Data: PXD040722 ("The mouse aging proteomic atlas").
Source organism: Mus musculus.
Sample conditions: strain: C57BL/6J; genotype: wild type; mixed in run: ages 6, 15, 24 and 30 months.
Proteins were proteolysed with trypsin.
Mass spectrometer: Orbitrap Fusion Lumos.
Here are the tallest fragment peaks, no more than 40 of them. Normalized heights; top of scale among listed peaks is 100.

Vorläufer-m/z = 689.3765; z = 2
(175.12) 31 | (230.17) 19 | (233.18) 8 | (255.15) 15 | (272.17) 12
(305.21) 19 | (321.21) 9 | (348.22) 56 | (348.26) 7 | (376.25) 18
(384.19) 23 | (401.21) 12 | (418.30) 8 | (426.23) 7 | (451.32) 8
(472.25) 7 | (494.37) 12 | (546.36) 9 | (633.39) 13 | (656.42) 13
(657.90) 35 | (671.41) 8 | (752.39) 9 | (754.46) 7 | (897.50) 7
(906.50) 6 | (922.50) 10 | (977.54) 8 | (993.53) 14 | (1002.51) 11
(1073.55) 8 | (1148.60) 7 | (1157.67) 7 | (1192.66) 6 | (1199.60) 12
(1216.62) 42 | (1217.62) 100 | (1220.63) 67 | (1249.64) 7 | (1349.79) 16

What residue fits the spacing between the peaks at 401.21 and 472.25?
A difference of 71.04 is observed; it matches alanine (A), residue mass 71.04.

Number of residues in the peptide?
The peptide has 10 residues.

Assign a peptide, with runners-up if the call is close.
(+304.21)-AGLSWSAPER
Conf.: confident, 98%

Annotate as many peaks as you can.
y1	175.12
y3	401.21
y4	472.25
y9	1002.51
b1	376.25
b3	546.36
b4	633.39
b6	906.50
b7	977.54
y3-NH3	384.19
a1	348.26
cleaved tag	305.21

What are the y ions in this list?
y1, y3, y4 and y9.

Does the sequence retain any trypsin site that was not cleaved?
Missed sites: 0.